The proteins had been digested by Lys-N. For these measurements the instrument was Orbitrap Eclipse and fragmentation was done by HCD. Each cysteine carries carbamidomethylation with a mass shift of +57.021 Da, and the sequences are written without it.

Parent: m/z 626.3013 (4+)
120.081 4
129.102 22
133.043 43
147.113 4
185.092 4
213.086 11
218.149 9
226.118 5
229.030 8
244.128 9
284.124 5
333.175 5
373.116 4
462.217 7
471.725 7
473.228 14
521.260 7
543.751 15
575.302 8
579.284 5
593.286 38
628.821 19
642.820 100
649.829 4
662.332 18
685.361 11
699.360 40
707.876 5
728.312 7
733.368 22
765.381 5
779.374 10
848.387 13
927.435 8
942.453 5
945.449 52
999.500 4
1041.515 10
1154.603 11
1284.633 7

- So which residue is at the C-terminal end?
  K = lysine.

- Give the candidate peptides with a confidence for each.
  - KDPVQCSRDVVICPDASLEDAK	99%

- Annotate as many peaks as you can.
  - 129.102: y1-H2O
- 133.043: imm. C(cam)
- 147.113: y1
- 185.092: DP-CO internal
- 213.086: DP internal
- 218.149: y2
- 226.118: b2-H2O
- 244.128: b2
- 284.124: PDA internal
- 333.175: y3
- 373.116: CPD internal
- 462.217: y4
- 473.228: y9++
- 543.751: b9++
- 575.302: y5
- 593.286: b10++
- 642.820: b11++
- 662.332: y6
- 699.360: b12++
- 733.368: y7
- 779.374: b13++
- 848.387: y8
- 927.435: y9-H2O
- 945.449: y9
- 1284.633: b11

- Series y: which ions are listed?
  y1, y2, y3, y4, y5, y6, y7, y8 and y9.